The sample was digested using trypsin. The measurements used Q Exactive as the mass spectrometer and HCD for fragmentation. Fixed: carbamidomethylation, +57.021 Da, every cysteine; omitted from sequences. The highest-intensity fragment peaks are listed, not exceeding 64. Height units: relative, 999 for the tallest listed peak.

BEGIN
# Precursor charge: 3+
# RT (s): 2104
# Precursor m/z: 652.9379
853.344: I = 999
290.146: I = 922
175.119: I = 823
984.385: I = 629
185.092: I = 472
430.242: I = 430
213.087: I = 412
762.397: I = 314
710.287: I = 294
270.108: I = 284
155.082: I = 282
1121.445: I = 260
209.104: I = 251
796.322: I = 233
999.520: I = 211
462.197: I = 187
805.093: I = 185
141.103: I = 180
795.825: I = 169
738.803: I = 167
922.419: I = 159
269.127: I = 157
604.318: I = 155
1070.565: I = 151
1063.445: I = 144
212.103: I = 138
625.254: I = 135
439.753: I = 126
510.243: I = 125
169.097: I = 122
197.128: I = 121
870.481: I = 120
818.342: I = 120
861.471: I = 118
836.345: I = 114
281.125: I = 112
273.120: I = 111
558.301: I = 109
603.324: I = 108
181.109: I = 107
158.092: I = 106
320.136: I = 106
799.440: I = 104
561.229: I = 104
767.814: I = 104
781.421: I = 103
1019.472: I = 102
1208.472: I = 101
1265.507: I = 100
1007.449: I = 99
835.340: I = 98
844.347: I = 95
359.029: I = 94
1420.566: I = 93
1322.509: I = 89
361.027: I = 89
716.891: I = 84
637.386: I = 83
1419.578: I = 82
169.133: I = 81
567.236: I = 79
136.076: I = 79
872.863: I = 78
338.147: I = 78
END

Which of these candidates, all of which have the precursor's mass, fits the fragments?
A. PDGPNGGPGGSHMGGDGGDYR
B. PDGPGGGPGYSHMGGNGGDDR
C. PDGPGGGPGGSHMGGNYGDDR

Choose C, PDGPGGGPGGSHMGGNYGDDR. Matched b and y ion counts: 12 for A, 13 for B and 21 for C.

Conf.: 0.99
Ion assignments:
853.344	y8
290.146	y2
175.119	y1
984.385	y9
185.092	a2
213.087	b2
710.287	y14^2+
270.108	b3
155.082	internal GP
1121.445	y10
796.322	y7
462.197	y4
795.825	y17^2+
738.803	y15^2+
212.103	internal GPG
625.254	y5
818.342	b11-18
836.345	b11
273.120	y2-17
158.092	y1-17
561.229	y10^2+
767.814	b18-18^2+
1208.472	y11
1265.507	y12
835.340	y8-18
844.347	y18^2+
1322.509	y13
1419.578	y14
567.236	internal PGGSHM
136.076	Y immonium
872.863	y19^2+